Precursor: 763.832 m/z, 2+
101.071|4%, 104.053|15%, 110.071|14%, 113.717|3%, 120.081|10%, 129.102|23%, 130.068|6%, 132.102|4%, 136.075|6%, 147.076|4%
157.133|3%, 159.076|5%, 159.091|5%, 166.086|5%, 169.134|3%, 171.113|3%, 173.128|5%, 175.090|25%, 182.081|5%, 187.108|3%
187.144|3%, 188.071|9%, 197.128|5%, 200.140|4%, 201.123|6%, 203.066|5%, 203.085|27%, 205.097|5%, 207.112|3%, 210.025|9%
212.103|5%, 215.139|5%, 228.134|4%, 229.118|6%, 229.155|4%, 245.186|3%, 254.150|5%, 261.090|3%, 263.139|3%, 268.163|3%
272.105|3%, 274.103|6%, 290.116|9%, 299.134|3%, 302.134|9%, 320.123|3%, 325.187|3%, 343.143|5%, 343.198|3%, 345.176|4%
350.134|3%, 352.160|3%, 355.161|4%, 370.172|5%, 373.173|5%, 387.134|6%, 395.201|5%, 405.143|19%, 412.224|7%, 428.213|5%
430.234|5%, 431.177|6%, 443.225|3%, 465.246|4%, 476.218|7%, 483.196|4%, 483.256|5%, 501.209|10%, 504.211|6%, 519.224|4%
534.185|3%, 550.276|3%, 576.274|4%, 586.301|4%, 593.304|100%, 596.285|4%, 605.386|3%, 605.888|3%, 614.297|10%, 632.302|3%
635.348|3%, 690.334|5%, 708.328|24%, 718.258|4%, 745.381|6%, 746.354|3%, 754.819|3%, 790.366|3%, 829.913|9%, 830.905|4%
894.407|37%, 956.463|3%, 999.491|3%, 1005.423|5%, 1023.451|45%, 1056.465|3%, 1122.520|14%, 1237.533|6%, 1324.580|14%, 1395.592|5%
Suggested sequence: MASDVEWDPTGRY (very high, 99%)
Mods: none
Cleavages seen: 9 of 12
Species: Homo sapiens
Order not shown by the fragments: M1-A2, P9-T10, G11-R12
Peak annotations: 104.05 -> immonium M; 136.08 -> immonium Y; 159.08 -> int. AS; 159.09 -> immonium W; 175.09 -> a2; 182.08 -> y1; 201.12 -> int. VE-CO; 203.07 -> int. SD; 203.09 -> b2; 229.12 -> int. VE; 272.11 -> b3-H2O; 274.10 -> int. ASD; 290.12 -> b3; 302.13 -> int. SDV; 373.17 -> int. ASDV; 387.13 -> b4-H2O; 395.20 -> y3; 405.14 -> b4; 431.18 -> int. SDVE; 476.22 -> a5; 504.21 -> b5; 576.27 -> y5-NH3; 593.30 -> y5; 708.33 -> y6; 754.82 -> parent-H2O++; 894.41 -> y7; 1023.45 -> y8; 1122.52 -> y9; 1237.53 -> y10; 1324.58 -> y11

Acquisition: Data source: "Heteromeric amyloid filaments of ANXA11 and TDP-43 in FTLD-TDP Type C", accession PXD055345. The material is from Homo sapiens. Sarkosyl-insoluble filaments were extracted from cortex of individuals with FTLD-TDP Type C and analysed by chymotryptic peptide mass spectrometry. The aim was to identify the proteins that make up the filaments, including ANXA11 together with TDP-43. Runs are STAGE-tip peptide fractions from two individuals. Conditions of this sample: material: prefrontal cortex, sarkosyl-insoluble filament extract; clinical group: FTLD-TDP type C; extract: sarkosyl-insoluble, chymotrypsin digest; fraction: 2. The enzyme used for digestion was chymotrypsin. Run on Q Exactive Plus, fragmented with HCD.